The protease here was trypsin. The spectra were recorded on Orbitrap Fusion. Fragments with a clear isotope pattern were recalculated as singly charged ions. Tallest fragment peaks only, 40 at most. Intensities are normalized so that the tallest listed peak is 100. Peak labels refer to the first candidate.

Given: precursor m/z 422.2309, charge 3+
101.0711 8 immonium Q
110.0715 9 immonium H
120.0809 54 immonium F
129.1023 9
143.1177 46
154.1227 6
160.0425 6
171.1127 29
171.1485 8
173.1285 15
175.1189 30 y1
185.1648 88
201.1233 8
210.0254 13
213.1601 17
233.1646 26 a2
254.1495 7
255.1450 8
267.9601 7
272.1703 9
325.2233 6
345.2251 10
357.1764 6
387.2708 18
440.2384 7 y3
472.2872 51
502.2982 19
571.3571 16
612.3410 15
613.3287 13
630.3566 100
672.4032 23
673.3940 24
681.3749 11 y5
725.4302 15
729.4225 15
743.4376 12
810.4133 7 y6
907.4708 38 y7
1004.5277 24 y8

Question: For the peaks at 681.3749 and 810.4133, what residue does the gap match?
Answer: The match is glutamate (E): gap 129.0384, residue mass 129.0426.

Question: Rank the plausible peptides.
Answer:
1) FLPPEQLHQR (high, 99%)

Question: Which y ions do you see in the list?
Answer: y1, y3, y5, y6, y7 and y8.